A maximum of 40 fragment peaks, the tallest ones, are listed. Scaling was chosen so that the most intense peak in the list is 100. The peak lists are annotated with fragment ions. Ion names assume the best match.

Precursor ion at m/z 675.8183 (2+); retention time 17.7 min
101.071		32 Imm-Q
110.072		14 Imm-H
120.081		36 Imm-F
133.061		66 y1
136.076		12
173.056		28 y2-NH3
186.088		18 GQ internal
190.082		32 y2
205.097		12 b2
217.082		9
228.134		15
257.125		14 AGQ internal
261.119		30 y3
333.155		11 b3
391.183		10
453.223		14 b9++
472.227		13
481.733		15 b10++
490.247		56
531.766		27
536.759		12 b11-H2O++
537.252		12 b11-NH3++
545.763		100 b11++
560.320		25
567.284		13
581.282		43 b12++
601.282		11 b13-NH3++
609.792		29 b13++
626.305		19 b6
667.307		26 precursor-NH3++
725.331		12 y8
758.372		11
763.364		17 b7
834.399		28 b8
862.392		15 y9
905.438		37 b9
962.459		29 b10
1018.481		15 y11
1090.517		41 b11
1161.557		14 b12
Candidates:
* FGQGVHHAAGQAGN, 0.99
Modified residues: none
Molecular formula: C57H83N21O18
Mass error: -0.3 ppm
Intensity explained: 80%
Protein's organism: Homo sapiens

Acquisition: Origin (species): Homo sapiens. Conditions of this sample: material: saliva; clinical group: healthy; fraction: 7. Precursors were fragmented using HCD.